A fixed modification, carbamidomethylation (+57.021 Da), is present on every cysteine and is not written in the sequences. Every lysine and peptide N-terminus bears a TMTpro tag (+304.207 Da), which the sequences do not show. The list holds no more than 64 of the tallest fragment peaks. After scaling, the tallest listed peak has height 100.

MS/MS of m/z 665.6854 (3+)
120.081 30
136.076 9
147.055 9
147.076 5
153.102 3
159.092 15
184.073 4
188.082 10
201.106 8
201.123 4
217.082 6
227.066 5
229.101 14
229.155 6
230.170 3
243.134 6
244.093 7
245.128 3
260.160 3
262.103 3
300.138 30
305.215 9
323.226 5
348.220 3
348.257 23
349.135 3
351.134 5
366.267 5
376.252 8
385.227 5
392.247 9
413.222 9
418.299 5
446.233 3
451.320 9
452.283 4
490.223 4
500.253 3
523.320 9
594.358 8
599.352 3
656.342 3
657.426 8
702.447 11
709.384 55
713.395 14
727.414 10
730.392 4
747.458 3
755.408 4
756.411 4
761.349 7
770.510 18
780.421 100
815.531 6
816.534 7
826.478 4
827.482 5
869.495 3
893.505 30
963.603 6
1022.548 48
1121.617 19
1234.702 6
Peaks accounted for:
- y2 +EN, 262.10
- y3 +S, 349.14
- y7, 761.35
- b1 +A, 376.25
- b2 +F, 523.32
- b3 +A, 594.36
- b4 +D, 709.38
- b5 +A, 780.42
- b6 +L, 893.51
- b7 +E, 1022.55
- b8 +V, 1121.62
- b9 +I, 1234.70
- y2-H2O, 244.09
- a1, 348.26
- internal PM-CO, 201.11
- internal LS, 201.12
- internal SE, 217.08
- internal PM, 229.10
- internal LE, 243.13
- internal PMA, 300.14
- internal IPMA, 413.22
- internal PMALS, 500.25
- immonium F, 120.08
- intact tag, 305.22
Likeliest peptide: AFADALEVIPMALSEN, 0.99
Modifications: only the fixed ones; Chemical formula: C83[13C]7H144N18[15N]2O28S; Calculated mass: 1994.0355 Da; Matched intensity: 64%; Backbone bonds with an ion: 11 of 15; From protein: T-complex protein 1 subunit epsilon (Cct5, Q68FQ0); Taxon: Rattus norvegicus; Measured neutral mass: 1994.034 Da; Cleavage: one end was not made by the enzyme

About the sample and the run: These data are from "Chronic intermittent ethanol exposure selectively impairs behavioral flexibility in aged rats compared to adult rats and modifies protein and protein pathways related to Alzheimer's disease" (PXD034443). The sample was taken from Rattus norvegicus. Sample conditions: material: hippocampus; time: aged (70 weeks old at start); tmt mix: ethanol gavage and water gavage rats; fraction: 3. The proteins had been digested by trypsin. Instrument | Q Exactive HF.